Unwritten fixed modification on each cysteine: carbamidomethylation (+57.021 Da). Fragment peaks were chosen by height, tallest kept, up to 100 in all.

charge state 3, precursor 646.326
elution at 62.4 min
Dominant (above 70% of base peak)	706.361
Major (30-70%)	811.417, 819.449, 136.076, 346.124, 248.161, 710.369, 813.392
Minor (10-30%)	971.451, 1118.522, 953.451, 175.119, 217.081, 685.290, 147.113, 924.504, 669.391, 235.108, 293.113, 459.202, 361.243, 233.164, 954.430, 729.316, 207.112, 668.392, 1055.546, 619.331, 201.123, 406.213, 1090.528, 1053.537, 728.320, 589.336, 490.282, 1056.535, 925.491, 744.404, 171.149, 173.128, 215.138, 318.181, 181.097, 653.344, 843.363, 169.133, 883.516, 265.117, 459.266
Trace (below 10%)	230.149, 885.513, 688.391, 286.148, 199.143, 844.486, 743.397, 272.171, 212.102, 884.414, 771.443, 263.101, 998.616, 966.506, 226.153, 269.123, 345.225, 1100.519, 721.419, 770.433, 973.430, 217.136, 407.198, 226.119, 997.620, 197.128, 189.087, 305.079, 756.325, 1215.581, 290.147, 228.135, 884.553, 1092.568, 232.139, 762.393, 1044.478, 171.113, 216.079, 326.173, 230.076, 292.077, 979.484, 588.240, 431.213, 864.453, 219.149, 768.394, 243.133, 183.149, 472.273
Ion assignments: 147.113 = y1, 226.153 = b2, 230.149 = y2-H2O, 248.161 = y2, 346.124 = int. SEE, 361.243 = y3, 407.198 = b7++, 472.273 = y4-H2O, 490.282 = y4, 588.240 = int. PNFND, 619.331 = y5, 685.290 = int. PPNFND, 706.361 = y6, 813.392 = b7, 819.449 = y7, 884.414 = b8, 953.451 = b9-H2O, 954.430 = b9-NH3, 966.506 = y8, 971.451 = b9, 1053.537 = y9, 1090.528 = a10, 1100.519 = b10-H2O, 1118.522 = b10
Sequences that fit:
1) KPPNFNDASFISEEITK, 99%
Theoretical neutral mass: 1935.9578 Da | Intensity explained: 37% | Cleavages seen: 11 of 16 | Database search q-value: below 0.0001 | Protein: ATP synthase subunit gamma (DPMN_016351, A0A9D4N9K0) | Observed mass: 1935.956 Da | Stretches of unproven order: K1-P2, P3-D7

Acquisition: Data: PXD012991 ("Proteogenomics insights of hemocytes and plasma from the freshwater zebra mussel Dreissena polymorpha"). The origin of the sample is Dreissena polymorpha. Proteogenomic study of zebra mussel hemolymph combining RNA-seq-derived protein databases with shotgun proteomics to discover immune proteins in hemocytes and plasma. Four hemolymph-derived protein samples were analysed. For digestion, trypsin was used. The data come from Q Exactive.